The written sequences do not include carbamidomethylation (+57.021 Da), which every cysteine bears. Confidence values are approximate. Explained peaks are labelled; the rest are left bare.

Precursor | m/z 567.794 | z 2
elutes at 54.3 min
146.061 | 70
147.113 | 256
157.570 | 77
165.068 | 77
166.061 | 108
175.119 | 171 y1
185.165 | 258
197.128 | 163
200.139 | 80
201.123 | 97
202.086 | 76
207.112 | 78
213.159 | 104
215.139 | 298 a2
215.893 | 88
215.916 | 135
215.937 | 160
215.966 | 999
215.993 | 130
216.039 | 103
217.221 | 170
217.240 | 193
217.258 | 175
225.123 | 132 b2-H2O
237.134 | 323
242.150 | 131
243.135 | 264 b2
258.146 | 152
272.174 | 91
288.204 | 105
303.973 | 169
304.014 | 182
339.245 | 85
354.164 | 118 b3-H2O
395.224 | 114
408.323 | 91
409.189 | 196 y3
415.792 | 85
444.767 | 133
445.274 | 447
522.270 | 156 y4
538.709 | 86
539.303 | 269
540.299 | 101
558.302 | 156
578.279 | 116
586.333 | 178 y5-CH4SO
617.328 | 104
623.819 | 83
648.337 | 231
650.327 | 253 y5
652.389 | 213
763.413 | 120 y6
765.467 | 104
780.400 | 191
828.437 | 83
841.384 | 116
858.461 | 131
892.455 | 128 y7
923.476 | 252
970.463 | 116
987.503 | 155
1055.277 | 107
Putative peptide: ELEIQISM(ox)R [high]
Modified residues: oxidation on M8
Elemental formula: C47H83N13O17S
Calculated monoisotopic mass: 1133.5751 Da
Matched intensity: 19%
Backbone bonds with an ion: 6 of 8
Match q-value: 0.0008
Residues the ladder does not order: E1-L2, S7-M8

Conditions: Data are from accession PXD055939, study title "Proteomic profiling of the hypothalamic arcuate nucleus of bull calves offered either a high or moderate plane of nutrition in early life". Species of origin: Bos taurus. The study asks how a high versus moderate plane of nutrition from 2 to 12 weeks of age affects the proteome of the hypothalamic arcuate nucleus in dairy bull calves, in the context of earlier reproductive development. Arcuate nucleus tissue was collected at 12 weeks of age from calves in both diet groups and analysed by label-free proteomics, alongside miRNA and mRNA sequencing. The proteins were cleaved with trypsin. How were the spectra acquired? On Q Exactive HF, using HCD.